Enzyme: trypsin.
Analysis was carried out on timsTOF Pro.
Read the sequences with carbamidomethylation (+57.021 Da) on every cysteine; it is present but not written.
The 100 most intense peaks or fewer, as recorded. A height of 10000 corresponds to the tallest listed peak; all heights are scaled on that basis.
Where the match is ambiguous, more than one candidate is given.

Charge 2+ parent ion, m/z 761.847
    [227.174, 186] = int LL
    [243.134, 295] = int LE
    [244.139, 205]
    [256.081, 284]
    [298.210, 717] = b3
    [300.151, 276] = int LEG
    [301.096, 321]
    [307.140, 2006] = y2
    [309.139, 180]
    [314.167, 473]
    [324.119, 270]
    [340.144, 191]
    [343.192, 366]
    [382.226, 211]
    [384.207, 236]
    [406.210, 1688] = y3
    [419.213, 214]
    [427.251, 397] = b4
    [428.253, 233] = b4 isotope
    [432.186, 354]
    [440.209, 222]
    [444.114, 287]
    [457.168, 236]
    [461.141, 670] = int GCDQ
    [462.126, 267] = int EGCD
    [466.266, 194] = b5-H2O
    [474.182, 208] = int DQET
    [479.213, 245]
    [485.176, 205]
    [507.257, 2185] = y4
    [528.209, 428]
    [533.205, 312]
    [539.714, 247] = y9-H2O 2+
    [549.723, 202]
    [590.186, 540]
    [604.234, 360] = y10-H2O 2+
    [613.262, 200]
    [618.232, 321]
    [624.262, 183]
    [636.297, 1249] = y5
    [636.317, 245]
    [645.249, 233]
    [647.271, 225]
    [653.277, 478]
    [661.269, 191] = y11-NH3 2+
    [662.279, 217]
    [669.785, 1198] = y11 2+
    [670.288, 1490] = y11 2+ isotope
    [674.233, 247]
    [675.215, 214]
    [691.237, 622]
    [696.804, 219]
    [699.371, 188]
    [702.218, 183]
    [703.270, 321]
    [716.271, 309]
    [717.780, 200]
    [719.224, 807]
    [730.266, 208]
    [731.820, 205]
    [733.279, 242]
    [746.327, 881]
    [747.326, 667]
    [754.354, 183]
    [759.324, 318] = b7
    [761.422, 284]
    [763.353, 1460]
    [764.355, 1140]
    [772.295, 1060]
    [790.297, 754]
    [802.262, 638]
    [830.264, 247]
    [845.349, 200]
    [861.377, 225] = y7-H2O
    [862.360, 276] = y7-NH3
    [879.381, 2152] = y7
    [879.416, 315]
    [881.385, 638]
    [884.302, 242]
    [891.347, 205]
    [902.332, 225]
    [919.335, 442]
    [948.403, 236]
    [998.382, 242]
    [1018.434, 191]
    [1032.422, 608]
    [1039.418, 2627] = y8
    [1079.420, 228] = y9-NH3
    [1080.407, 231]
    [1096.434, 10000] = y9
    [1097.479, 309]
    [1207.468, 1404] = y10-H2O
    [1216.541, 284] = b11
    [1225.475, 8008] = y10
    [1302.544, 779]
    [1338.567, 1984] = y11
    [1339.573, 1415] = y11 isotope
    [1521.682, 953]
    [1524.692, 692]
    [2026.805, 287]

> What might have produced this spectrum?
* ALLEGCDQETVCK [confident, 99%]

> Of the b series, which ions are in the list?
b3, b4, b7 and b11.